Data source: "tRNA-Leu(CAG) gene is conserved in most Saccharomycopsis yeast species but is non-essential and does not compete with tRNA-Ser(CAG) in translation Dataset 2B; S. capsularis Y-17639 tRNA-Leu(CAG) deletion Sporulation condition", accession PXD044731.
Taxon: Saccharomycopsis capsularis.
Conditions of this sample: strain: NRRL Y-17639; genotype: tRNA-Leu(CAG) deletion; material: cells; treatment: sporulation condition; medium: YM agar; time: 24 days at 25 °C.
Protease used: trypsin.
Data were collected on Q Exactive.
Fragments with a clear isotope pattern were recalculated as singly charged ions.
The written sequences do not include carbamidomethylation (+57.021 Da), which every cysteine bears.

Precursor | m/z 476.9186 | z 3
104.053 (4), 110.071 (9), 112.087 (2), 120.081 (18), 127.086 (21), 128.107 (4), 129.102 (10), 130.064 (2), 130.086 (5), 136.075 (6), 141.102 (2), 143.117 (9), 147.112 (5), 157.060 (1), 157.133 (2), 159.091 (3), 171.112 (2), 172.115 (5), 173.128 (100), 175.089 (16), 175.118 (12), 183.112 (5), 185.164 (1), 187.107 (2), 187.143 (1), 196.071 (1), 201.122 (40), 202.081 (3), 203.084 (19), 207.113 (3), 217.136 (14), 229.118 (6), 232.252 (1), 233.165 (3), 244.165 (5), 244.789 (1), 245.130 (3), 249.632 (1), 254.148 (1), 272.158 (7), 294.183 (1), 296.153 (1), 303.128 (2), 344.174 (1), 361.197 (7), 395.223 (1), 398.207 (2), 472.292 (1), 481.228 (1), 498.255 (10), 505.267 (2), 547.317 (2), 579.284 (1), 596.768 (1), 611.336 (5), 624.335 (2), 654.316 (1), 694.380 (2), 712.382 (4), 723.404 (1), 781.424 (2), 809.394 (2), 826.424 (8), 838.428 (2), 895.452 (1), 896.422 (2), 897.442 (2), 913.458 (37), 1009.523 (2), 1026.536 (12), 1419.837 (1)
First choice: SLAMISNTLHWR
Est. probability: 99%
Mods: none | Chemical formula: C63H101N19O17S | Theoretical neutral mass: 1427.7344 Da | Error: -0.3 ppm | Matched intensity: 72% | Bonds covered: 10 of 11 | Protein match: Csr1 protein (DASC09_027300, A0AAV5QM39) | Protein positions: 198-209 | Precursor neutral mass: 1427.734 Da
Identified fragments:
Imm-M: 104.053
Imm-H: 110.071
Imm-R-NH3: 112.087
Imm-W: 159.091
a2: 173.128
internal AM-CO: 175.089
y1: 175.118
b2-H2O: 183.112
b2: 201.122
internal SN: 202.081
internal AM: 203.084
internal MI-CO: 217.136
a3: 244.165
internal MI: 245.130
y3²⁺: 249.632
b3-H2O: 254.148
b3: 272.158
internal SNT: 303.128
y2-NH3: 344.174
y2: 361.197
y3-NH3: 481.228
y3: 498.255
y8-NH3²⁺: 505.267
y9²⁺: 579.284
y4: 611.336
y5-H2O: 694.380
y5: 712.382
y6-NH3: 809.394
y6: 826.424
y7-H2O: 895.452
y7-NH3: 896.422
y7: 913.458
y8-NH3: 1009.523
y8: 1026.536